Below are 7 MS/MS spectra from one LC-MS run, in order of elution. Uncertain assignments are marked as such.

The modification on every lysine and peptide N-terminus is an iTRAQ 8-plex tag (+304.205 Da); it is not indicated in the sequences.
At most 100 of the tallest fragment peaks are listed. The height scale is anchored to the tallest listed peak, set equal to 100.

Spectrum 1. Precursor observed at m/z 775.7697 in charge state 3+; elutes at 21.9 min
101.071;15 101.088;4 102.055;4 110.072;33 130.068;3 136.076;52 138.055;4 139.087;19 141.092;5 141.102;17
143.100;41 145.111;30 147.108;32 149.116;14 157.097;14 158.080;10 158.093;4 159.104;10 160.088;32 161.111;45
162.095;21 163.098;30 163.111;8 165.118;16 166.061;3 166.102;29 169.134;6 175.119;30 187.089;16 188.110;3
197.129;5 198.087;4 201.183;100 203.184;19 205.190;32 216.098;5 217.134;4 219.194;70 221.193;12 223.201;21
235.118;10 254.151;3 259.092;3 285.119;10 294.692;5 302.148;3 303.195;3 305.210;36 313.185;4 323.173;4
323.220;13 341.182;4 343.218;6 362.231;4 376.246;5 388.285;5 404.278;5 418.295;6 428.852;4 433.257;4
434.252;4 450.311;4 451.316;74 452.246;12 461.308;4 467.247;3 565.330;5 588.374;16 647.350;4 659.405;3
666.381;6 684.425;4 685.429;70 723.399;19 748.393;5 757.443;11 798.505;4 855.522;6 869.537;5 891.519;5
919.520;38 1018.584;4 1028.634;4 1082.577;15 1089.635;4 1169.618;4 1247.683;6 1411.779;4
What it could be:
#1 M[+15.9949]LTGPVYSQSAALPHK as its M+1 isotope [very strong, 99%]
Backbone bonds with an ion: 12 of 15
Measured neutral mass: 2324.287 Da (M+1 peak)
Assignments:
| m/z | ion |
|---|---|
| 451.32 | y1+ |
| 685.43 | y3+ |
| 136.08 | imm(Y) |
| 919.52 | b6+ |
| 305.21 | tag ion |
| 110.07 | imm(H) |
| 723.40 | b4+ |
| 588.37 | y2+ |
| 101.07 | imm(Q) |
| 1082.58 | b7+ |
| 452.25 | b1+ |
| 666.38 | b3+ |
| 343.22 | y3++ |
| 855.52 | b6-CH4SO+ |
| 565.33 | b2+ |
| 294.69 | y2++ |
| 891.52 | a6+ |
| 869.54 | y5+ |
| 1169.62 | b8+ |
| 798.51 | y4+ |
| 1018.58 | b7-CH4SO+ |
| 659.41 | b4-CH4SO+ |
| 254.15 | int GPV |

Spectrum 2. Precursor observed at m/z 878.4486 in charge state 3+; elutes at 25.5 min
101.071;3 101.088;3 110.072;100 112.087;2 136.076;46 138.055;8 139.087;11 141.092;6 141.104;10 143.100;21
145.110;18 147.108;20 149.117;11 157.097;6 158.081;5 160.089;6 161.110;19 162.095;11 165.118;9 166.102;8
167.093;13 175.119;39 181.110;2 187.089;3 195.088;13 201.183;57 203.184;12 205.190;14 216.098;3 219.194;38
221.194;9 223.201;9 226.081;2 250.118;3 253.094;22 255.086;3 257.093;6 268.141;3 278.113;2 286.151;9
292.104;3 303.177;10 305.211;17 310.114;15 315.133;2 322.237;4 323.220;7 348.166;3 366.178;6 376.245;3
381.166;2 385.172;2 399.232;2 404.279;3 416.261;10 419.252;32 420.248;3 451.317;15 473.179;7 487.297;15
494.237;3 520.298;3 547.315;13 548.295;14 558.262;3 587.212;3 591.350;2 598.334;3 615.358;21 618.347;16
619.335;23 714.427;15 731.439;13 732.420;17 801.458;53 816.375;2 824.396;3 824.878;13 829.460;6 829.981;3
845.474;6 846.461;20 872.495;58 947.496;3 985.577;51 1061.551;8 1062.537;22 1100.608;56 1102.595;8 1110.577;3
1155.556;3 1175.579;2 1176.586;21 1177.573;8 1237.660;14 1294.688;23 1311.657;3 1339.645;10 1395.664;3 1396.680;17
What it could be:
#1 NQALN[+0.9840]TDNYGHDLASVQALQR [strong, 85%]
#2 NQALNTDN[+0.9840]YGHDLASVQALQR [very weak, 5%]
These differ only in where the modification sits.
Backbone bonds with an ion: 19 of 20
Measured neutral mass: 2632.324 Da
Assignments (top candidate):
| m/z | ion |
|---|---|
| 110.07 | imm(H) |
| 872.50 | y8+ |
| 1100.61 | y10+ |
| 801.46 | y7+ |
| 985.58 | y9+ |
| 136.08 | imm(Y) |
| 175.12 | y1+ |
| 419.25 | b1+ |
| 1294.69 | y12+ |
| 619.34 | y11++ |
| 253.09 | int HD |
| 1062.54 | b7+ |
| 615.36 | y5+ |
| 1176.59 | b8+ |
| 846.46 | b5+ |
| 305.21 | tag ion |
| 618.35 | b3+ |
| 487.30 | y4+ |
| 310.11 | int GHD |
| 714.43 | y6+ |
| 1237.66 | y11+ |
| 195.09 | int GH |
| 547.32 | b2+ |
| 731.44 | b4+ |
| 824.88 | b12++ |
| 167.09 | int GH-CO |
| 303.18 | y2+ |
| 1339.65 | b9+ |
| 416.26 | y3+ |
| 286.15 | y2-NH3+ |
| 473.18 | int YGHD |
| 366.18 | int HDL |
| 598.33 | y5-NH3+ |
| 101.07 | imm(Q) |
| 250.12 | int NY-CO |
| 1311.66 | a9+ |
| 112.09 | imm(R-NH3) |
| 278.11 | int NY |
| 399.23 | y3-NH3+ |

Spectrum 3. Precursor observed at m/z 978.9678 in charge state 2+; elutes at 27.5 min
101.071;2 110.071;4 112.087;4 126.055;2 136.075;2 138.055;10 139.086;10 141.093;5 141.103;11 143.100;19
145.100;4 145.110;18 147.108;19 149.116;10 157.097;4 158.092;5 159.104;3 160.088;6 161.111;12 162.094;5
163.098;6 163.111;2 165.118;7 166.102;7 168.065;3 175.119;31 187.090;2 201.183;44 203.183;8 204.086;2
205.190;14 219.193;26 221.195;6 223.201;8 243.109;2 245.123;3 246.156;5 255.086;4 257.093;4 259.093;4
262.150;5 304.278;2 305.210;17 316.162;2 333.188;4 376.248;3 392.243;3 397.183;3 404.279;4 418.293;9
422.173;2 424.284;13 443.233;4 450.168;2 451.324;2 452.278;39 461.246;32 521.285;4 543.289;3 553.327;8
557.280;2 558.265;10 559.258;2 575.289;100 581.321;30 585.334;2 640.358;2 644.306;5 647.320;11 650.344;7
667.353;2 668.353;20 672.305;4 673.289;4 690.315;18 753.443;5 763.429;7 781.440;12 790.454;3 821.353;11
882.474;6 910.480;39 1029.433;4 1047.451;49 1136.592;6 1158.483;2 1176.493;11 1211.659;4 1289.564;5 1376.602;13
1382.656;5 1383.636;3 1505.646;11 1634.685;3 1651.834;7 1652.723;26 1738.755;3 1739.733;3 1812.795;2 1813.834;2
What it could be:
#1 FESLEPEMN[+0.9840]NQASR [very strong, 99%]
Backbone bonds with an ion: 12 of 13
Measured neutral mass: 1955.921 Da
Assignments:
| m/z | ion |
|---|---|
| 575.29 | y5+ |
| 1047.45 | y9+ |
| 452.28 | b1+ |
| 910.48 | b5+ |
| 461.25 | y4+ |
| 175.12 | y1+ |
| 581.32 | b2+ |
| 668.35 | b3+ |
| 690.32 | y6+ |
| 305.21 | tag ion |
| 1376.60 | y12+ |
| 424.28 | a1+ |
| 781.44 | b4+ |
| 1505.65 | y13+ |
| 821.35 | y7+ |
| 1176.49 | y10+ |
| 558.27 | y5-NH3+ |
| 553.33 | a2+ |
| 650.34 | b3-H2O+ |
| 763.43 | b4-H2O+ |
| 753.44 | a4+ |
| 1382.66 | b9+ |
| 262.15 | y2+ |
| 1289.56 | y11+ |
| 158.09 | y1-NH3+ |
| 672.31 | y6-H2O+ |
| 333.19 | y3+ |
| 443.23 | y4-H2O+ |
| 112.09 | imm(R-NH3) |
| 1029.43 | y9-H2O+ |
| 673.29 | y6-NH3+ |
| 245.12 | y2-NH3+ |
| 1158.48 | y10-H2O+ |
| 640.36 | a3+ |
| 316.16 | y3-NH3+ |
| 101.07 | imm(Q) |
| 243.11 | int NQ |
| 557.28 | y5-H2O+ |

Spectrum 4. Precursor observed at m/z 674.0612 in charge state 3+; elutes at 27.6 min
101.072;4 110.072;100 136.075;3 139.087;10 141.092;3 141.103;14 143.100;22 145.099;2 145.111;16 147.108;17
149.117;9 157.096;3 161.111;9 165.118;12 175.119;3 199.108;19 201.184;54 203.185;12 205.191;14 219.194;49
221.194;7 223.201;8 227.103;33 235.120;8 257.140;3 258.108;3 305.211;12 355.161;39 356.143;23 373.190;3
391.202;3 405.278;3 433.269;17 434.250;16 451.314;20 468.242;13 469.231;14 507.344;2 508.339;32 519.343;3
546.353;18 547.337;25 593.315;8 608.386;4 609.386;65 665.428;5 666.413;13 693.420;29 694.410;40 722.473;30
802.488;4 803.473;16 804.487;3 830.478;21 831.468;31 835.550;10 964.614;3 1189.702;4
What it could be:
#1 Q[+0.9840]LFHPEQLITGK [weak, 50%]
#2 QLFHPEQ[+0.9840]LITGK [very weak, 20%]
#3 QLFHPEQLITGK as its M+1 isotope [very weak, 5%]
Measured neutral mass: 2019.162 Da
Assignments (top candidate):
| m/z | ion |
|---|---|
| 110.07 | imm(H) |
| 609.39 | y3+ |
| 694.41 | b3+ |
| 355.16 | int PEQ |
| 227.10 | int PE |
| 508.34 | y2+ |
| 831.47 | b4+ |
| 722.47 | y4+ |
| 547.34 | b2+ |
| 451.31 | y1+ |
| 199.11 | int PE-CO |
| 434.25 | b1+ |
| 803.47 | a4+ |
| 468.24 | int PEQL |
| 666.41 | a3+ |
| 305.21 | tag ion |
| 835.55 | y5+ |
| 593.32 | b7++ |
| 235.12 | int HP |
| 1189.70 | y8+ |
| 101.07 | imm(Q) |
| 519.34 | a2+ |
| 258.11 | int EQ |

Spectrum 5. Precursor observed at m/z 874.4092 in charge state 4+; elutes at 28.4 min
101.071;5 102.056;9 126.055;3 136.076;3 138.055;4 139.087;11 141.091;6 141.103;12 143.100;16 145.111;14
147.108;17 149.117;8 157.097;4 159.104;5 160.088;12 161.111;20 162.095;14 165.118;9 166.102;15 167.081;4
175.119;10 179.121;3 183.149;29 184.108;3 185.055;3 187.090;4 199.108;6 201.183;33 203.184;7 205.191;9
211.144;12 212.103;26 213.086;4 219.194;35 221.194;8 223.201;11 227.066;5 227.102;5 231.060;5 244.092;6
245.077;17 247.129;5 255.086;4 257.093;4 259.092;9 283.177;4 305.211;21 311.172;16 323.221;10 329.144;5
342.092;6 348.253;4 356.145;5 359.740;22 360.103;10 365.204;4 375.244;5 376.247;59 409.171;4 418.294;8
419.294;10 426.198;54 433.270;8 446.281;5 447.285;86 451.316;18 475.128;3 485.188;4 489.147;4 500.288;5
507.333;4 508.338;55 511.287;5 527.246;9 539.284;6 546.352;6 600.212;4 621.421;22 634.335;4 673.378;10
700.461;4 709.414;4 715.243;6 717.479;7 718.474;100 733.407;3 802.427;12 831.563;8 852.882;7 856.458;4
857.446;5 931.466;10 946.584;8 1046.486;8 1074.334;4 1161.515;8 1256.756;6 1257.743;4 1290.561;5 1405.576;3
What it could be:
#1 AAPEEEDDEDDEDEDQTPNVDIPLGK as its M+1 isotope [strong, 95%]
Backbone bonds with an ion: 16 of 25
Measured neutral mass: 3493.608 Da (M+1 peak)
Assignments:
| m/z | ion |
|---|---|
| 718.47 | y4+ |
| 447.29 | b2+ |
| 376.25 | b1+ |
| 508.34 | y2+ |
| 426.20 | int PNVD |
| 359.74 | y4++ |
| 621.42 | y3+ |
| 305.21 | tag ion |
| 451.32 | y1+ |
| 311.17 | int PNV |
| 802.43 | b5+ |
| 360.10 | int EDD |
| 931.47 | b6+ |
| 673.38 | b4+ |
| 419.29 | a2+ |
| 102.06 | imm(E) |
| 1046.49 | b7+ |
| 946.58 | y6+ |
| 1161.52 | b8+ |
| 831.56 | y5+ |
| 1256.76 | y9+ |
| 539.28 | int PNVDI |
| 342.09 | int EDD-H2O |
| 715.24 | int PEEEDD |
| 101.07 | imm(Q) |
| 1290.56 | b9+ |
| 356.15 | int PEE |
| 329.14 | int NVD |
| 856.46 | y13-H2O++ |
| 600.21 | int PEEED |
| 485.19 | int PEEE |
| 489.15 | int EEDD |
| 700.46 | y4-H2O+ |
| 348.25 | a1+ |
| 1405.58 | b10+ |
| 475.13 | int DDED |

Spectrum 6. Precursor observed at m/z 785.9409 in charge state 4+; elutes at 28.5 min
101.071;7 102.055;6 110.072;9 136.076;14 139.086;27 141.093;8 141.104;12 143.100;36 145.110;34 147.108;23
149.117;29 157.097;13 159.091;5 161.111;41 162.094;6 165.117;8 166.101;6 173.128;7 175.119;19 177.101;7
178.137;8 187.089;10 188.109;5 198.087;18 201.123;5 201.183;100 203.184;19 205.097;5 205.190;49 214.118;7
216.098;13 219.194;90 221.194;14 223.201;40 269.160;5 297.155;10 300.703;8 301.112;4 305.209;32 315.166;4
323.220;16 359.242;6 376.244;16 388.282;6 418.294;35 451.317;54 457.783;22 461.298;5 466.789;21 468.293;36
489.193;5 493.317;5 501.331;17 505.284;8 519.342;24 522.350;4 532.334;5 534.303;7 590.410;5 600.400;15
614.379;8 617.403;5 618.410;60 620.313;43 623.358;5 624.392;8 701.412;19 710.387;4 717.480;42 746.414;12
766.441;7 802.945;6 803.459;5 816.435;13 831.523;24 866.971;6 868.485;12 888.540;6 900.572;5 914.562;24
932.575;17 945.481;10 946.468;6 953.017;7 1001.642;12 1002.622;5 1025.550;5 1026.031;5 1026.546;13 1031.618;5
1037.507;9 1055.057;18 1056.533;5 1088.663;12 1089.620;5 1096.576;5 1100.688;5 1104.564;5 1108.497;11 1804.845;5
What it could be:
#1 LTVVNTVGFGDQINKEDSYK as its M+1 isotope [very strong, 99%]
Backbone bonds with an ion: 15 of 19
Measured neutral mass: 3139.734 Da (M+1 peak)
Assignments:
| m/z | ion |
|---|---|
| 618.41 | b3+ |
| 451.32 | y1+ |
| 717.48 | b4+ |
| 418.29 | b1+ |
| 305.21 | tag ion |
| 519.34 | b2+ |
| 914.56 | b6-H2O+ |
| 831.52 | b5+ |
| 701.41 | y3+ |
| 1055.06 | y13++ |
| 932.58 | b6+ |
| 501.33 | b2-H2O+ |
| 600.40 | b3-H2O+ |
| 136.08 | imm(Y) |
| 816.44 | y4+ |
| 1026.55 | y12++ |
| 1088.66 | b8+ |
| 746.41 | y7++ |
| 945.48 | y5+ |
| 297.16 | int VNT-H2O |
| 614.38 | y2+ |
| 101.07 | imm(Q) |
| 953.02 | y11++ |
| 102.06 | imm(E) |
| 590.41 | a3+ |
| 1089.62 | b15-NH3++ |
| 301.11 | int GDQ |
| 315.17 | int VNT |

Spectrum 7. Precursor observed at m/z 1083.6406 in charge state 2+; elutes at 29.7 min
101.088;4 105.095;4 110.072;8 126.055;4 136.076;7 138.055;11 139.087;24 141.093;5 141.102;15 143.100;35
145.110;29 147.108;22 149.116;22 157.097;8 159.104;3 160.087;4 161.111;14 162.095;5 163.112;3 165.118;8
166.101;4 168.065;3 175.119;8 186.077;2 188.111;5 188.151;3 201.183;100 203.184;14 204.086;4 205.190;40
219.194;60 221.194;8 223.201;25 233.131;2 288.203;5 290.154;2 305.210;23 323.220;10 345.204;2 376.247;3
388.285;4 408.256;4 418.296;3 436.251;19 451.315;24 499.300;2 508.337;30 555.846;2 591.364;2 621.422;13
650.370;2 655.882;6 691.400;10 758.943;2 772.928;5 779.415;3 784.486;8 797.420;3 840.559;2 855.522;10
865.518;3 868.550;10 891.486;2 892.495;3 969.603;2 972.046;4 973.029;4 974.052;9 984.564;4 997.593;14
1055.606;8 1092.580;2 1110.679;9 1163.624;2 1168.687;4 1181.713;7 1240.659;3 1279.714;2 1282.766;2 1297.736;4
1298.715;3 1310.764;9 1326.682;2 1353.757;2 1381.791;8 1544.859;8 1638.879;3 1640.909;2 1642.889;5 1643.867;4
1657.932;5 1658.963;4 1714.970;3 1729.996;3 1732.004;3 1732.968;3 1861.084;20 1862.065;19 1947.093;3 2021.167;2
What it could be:
#1 MKEIAEAYLGK as its M+1 isotope [very strong, 99%]
Backbone bonds with an ion: 10 of 10
Measured neutral mass: 2165.267 Da (M+1 peak)
Assignments:
| m/z | ion |
|---|---|
| 508.34 | y2+ |
| 451.32 | y1+ |
| 305.21 | tag ion |
| 436.25 | b1+ |
| 997.59 | b3+ |
| 621.42 | y3+ |
| 691.40 | b7++ |
| 855.52 | y5+ |
| 868.55 | b2+ |
| 1110.68 | b4+ |
| 1310.76 | b6+ |
| 1055.61 | y7+ |
| 784.49 | y4+ |
| 1381.79 | b7+ |
| 1544.86 | b8+ |
| 1181.71 | b5+ |
| 136.08 | imm(Y) |
| 655.88 | b6++ |
| 772.93 | b8++ |
| 1657.93 | b9+ |
| 984.56 | y6+ |
| 1168.69 | y8+ |
| 1297.74 | y9+ |
| 408.26 | a1+ |
| 1714.97 | b10+ |
| 865.52 | y10++ |
| 969.60 | a3+ |
| 840.56 | a2+ |
| 591.36 | b5++ |
| 1279.71 | y9-H2O+ |
| 1282.77 | a6+ |
| 1640.91 | b9-NH3+ |

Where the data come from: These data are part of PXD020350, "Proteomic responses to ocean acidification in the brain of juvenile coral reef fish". Sample organism: Acanthochromis polyacanthus. Experimental condition: material: whole brain; time: juvenile, 5 weeks old; extract: protein, tryptic peptides, SCX fractionated; mixed channels: control and elevated CO2 (short-term, long-term, inter-generational) for sensitive and tolerant parental phenotypes. Peptides were produced with trypsin as the protease. MS used: Q Exactive HF.